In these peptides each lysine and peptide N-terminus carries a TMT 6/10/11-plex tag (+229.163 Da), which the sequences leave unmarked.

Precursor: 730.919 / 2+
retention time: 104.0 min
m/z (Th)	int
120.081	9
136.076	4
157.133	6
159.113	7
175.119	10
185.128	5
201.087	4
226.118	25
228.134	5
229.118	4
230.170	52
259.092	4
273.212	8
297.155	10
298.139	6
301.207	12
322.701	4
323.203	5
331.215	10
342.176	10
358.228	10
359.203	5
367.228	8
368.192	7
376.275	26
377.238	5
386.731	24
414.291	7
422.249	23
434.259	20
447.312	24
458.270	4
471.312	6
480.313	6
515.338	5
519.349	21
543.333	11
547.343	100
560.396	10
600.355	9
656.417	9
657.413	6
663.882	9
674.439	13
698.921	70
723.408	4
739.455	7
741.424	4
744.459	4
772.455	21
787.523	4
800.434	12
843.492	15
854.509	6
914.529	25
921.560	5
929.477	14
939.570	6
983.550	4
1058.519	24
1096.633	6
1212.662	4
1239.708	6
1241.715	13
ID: ALELM(ox)LSVPSR 90%
Modified residues: oxidation on M5 | Chemical formula: C61[13C]4H114N15[15N]O19S | Monoisotopic mass: 1459.8271 Da | Bonds covered: 7 of 10 | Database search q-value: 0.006 | Species: Drosophila melanogaster | Measured neutral mass: 1459.823 Da
Ions assigned: 175.119 is y1, 230.170 is cleaved tag, 273.212 is a1, 301.207 is b1, 342.176 is y3-NH3, 359.203 is y3, 414.291 is b2, 458.270 is y4, 515.338 is a3, 543.333 is b3, 656.417 is b4, 698.921 is prec-CH4SO²⁺, 739.455 is b5-CH4SO, 741.424 is y7-CH4SO, 854.509 is y8-CH4SO, 939.570 is b7-CH4SO, 983.550 is y9-CH4SO, 1096.633 is y10-CH4SO

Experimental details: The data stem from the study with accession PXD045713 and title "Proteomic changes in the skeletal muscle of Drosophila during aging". The specimen is from Drosophila melanogaster. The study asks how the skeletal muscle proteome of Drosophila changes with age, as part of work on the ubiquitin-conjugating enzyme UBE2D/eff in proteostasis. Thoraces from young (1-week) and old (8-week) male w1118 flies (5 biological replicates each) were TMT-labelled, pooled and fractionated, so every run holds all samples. Sample details: run type: fraction series; strain: w1118; material: thorax (skeletal muscle), male; mixed conditions: age 1 week and 8 weeks; fraction: 10. The digesting enzyme was trypsin. The measurements used Orbitrap Fusion as the mass spectrometer and HCD for fragmentation.